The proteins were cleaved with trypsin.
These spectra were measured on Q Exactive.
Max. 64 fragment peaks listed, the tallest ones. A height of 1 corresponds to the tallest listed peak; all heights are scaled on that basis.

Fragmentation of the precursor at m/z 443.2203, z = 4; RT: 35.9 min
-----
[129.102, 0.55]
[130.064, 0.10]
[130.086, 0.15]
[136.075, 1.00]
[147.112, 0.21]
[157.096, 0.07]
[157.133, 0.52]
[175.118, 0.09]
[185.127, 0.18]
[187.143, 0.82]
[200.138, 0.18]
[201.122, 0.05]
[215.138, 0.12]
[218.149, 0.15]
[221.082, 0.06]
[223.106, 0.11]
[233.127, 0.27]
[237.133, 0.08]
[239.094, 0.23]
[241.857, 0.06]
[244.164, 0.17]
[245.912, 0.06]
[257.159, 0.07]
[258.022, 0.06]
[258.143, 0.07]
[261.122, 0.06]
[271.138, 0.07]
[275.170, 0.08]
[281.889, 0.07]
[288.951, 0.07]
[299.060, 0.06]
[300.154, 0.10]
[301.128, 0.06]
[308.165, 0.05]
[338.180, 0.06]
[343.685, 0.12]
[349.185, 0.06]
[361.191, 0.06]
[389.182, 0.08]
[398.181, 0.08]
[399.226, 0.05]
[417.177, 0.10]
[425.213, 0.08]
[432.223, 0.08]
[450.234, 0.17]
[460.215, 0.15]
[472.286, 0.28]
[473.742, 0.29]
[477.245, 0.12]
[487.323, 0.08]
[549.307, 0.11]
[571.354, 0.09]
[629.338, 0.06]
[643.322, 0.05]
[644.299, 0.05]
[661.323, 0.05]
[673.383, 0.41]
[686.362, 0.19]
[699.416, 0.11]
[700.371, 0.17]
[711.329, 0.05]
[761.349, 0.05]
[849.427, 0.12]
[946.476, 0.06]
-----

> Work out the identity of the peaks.
y1 at 147.11, y2 at 218.15, y3 at 349.19, y4 at 450.23, y5 at 549.31, y6 at 686.36, y6++ at 343.69, y7 at 849.43, y7++ at 425.21, y8 at 946.48, y8++ at 473.74, b2 at 200.14, b4 at 477.25, b6 at 661.32, y1-H2O at 129.10, y1-NH3 at 130.09, y2-NH3 at 201.12, y4-H2O at 432.22, b4-NH3 at 460.22, b6-H2O at 643.32, b6-NH3 at 644.30, int. HVT at 338.18, int. PYH at 398.18, imm Y at 136.08

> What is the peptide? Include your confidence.
1. AKYNPSYPYHVTMAK | confident, 99%

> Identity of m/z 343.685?
m/z 343.685 is y6++: the last 6 residues (HVTMAK), charge 2+.

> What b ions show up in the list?
b2, b4 and b6.

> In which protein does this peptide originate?
Putative Nitrite oxidoreductase, alpha subunit (NITMOv2_4033, A0A0K2GIJ5), residues 1001 to 1015 (not unique: other genes encoding it, 2).

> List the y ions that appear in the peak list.
y1, y2, y3, y4, y5, y6, y7 and y8.